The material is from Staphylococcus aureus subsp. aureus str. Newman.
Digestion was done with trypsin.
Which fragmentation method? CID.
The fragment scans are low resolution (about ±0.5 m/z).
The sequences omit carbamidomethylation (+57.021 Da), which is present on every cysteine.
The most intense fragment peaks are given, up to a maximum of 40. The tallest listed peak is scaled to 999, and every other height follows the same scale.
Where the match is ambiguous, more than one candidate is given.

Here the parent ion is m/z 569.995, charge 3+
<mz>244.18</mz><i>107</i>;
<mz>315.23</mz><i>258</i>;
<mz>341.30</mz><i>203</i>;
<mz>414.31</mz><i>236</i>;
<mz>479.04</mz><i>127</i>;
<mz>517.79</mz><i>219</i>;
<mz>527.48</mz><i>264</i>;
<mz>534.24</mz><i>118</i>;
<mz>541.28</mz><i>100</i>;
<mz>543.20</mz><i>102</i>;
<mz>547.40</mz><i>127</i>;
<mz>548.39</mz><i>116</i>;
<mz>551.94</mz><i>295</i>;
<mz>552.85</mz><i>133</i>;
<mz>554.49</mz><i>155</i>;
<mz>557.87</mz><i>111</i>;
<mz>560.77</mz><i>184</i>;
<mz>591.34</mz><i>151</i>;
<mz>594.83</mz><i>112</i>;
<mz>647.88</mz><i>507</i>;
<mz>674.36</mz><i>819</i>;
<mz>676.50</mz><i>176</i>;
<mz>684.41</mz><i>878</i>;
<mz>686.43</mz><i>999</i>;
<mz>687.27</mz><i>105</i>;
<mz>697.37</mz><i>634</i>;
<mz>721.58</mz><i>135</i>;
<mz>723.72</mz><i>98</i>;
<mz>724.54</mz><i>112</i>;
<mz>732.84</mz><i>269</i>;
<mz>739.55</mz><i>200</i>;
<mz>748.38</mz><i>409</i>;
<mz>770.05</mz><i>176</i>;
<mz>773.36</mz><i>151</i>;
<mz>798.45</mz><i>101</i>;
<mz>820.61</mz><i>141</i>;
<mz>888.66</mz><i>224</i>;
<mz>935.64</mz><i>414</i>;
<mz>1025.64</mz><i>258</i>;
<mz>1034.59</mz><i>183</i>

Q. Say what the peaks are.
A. 244.18 is y(2), 315.23 is y(3), 341.30 is b(3), 414.31 is y(4), 517.79 is b(10)^2, 527.48 is y(5), 551.94 is y(10)^2, 591.34 is b(11)^2, 647.88 is b(12)^2, 674.36 is y(6), 684.41 is y(13)^2, 697.37 is b(13)^2, 721.58 is b(7), 732.84 is b(14)^2, 748.38 is y(14)^2, 773.36 is y(7), 820.61 is b(8), 888.66 is y(8), 935.64 is b(9), 1034.59 is b(10)

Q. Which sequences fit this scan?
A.
  VIQPPADVDVFLVAPK [99%]